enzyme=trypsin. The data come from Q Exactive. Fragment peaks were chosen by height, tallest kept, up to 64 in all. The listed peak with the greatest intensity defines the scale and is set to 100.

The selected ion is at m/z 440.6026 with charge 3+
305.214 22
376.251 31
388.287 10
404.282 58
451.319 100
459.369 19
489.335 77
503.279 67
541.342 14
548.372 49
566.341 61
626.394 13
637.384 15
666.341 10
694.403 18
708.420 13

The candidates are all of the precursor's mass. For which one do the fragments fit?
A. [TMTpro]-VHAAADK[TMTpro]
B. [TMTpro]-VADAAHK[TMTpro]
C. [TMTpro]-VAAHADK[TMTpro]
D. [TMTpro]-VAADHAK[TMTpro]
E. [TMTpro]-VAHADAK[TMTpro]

The answer is A.

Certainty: 0.99
Peaks accounted for:
- 305.214: whole tag
- 404.282: b1
- 451.319: y1
- 541.342: b2
- 566.341: y2
- 637.384: y3
- 708.420: y4